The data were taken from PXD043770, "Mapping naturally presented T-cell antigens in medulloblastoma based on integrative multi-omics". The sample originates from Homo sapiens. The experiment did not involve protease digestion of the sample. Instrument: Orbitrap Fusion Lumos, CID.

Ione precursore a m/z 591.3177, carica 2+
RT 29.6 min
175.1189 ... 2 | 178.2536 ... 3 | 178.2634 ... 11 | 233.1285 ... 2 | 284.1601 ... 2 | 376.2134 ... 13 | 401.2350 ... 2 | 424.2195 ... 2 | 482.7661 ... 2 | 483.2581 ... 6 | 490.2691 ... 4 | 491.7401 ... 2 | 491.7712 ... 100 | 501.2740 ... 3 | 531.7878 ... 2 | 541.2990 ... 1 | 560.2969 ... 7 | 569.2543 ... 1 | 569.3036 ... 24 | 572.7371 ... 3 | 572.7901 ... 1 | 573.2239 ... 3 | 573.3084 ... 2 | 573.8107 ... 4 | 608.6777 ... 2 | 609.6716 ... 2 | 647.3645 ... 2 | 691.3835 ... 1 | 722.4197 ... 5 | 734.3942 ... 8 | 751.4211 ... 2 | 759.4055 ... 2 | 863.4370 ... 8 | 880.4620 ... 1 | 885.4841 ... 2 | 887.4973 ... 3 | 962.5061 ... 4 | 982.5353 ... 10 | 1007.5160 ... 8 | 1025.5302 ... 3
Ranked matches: {"TTVESSFVRR": "very likely"}
Chemical formula: C50H84N16O17
Error: +0.7 ppm
Bond coverage: 4 of 9
Precursor neutral mass: 1180.621 Da
Stretches of unproven order: S5-R9
Labelled peaks:
175.12  y1
751.42  y6
376.21  y6++
880.46  y7
490.27  y8++
1007.52  b9
647.36  y5-NH3
734.39  y6-NH3
863.44  y7-NH3
962.51  y8-NH3
531.79  y9-H2O++
284.16  b3-H2O